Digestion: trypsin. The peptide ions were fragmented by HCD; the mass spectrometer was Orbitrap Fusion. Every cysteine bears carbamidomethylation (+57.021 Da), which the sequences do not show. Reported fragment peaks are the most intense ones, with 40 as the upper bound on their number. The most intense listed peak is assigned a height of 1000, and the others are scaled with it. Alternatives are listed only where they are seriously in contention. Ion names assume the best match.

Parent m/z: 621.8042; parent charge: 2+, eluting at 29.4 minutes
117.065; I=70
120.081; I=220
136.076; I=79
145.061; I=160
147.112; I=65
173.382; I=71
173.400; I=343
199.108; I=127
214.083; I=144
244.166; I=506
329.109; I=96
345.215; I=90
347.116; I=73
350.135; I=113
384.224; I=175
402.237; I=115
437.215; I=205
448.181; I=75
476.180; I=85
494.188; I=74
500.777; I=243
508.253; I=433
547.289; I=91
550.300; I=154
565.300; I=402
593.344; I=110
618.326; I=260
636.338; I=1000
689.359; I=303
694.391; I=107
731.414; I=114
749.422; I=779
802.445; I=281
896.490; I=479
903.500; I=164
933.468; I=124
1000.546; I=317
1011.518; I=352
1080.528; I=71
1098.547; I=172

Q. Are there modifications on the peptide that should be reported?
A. No, none.

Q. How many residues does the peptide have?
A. A total of 12 residues.

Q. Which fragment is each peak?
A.
147.112  y1 +K
244.166  y2 +P
345.215  y3 +T
402.237  y4 +G
565.300  y5 +Y
636.338  y6 +A
749.422  y7 +L
896.490  y8 +F
1011.518  y9 +D
1098.547  y10 +S
145.061  b2 +GS
347.116  b4 +SD
494.188  b5 +F
384.224  y4-18
547.289  y5-18
618.326  y6-18
731.414  y7-18
1080.528  y10-18
214.083  b3-18
329.109  b4-18
476.180  b5-18
117.065  a2
199.108  internal TP
350.135  internal SDF
120.081  immonium F
136.076  immonium Y

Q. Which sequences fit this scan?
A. GSSDFLAYGTPK, probability 99%

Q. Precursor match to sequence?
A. Expected m/z 621.8037; deviation +0.8 ppm.